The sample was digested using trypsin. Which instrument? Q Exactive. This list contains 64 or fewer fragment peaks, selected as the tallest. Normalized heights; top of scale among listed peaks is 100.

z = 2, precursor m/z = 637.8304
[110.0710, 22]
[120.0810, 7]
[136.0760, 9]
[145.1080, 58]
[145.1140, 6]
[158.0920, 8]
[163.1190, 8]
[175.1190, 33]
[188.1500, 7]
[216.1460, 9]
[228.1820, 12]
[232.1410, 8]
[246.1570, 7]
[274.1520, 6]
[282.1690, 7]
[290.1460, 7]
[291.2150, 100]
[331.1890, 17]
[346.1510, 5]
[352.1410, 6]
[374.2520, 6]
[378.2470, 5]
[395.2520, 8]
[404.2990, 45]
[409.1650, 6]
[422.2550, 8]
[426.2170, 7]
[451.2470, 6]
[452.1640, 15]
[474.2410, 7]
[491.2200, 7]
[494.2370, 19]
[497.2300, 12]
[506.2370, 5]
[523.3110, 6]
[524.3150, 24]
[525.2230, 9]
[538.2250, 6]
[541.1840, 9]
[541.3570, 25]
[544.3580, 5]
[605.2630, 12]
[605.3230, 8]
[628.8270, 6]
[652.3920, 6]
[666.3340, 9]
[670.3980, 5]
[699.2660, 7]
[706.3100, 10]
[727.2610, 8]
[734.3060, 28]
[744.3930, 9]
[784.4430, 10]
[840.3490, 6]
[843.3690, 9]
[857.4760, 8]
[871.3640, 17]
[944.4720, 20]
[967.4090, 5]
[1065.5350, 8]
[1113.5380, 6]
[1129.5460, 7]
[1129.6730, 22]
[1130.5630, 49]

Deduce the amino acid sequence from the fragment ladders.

With a charge of 2+, the precursor at m/z 637.8304 amounts to 1273.646 Da as a neutral molecule.

y-ion ladder, read starting at the C-terminus, from H2O plus a proton (19.018):
y1 291.2150: +272.1972 = K(+144.10)
y2 404.2990: +113.0840 = L/I
y3 541.3570: +137.0580 = H
y4 670.3980: +129.0410 = E
y5 784.4430: +114.0450 = N
y6 944.4720: +160.0290 = C(+57.02)
Spacing between the final y ion and MH+: 330.18 = W with the terminal +144.10

b series, N-terminal residue first, counted from a proton (1.007):
b1 331.1890: +330.1817 = W with the terminal +144.10
b2 491.2200: +160.0310 = C(+57.02)
b3 605.2630: +114.0430 = N
b4 734.3060: +129.0430 = E
b5 871.3640: +137.0580 = H
Beyond the last b ion, up to the whole peptide (MH+, less water): 385.28 = perhaps K(+144.10) + L/I (order unknown)

Peptide: (+144.10)-WC(+57.02)NEHLK(+144.10) | calculated mass: 1273.648 Da. Caveat: nothing in these steps tells L from I.

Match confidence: 99%
Peaks accounted for: 110.07 immonium H | 145.11 cleaved tag | 291.22 y_1 | 331.19 b_1 | 404.30 y_2 | 491.22 b_2 | 494.24 internal NEHL | 541.18 internal C(+57.02)NEH | 541.36 y_3 | 605.26 b_3 | 628.83 precursor-H2O²⁺ | 652.39 y_4-H2O | 670.40 y_4 | 706.31 a_4 | 734.31 b_4 | 784.44 y_5 | 843.37 a_5 | 871.36 b_5 | 944.47 y_6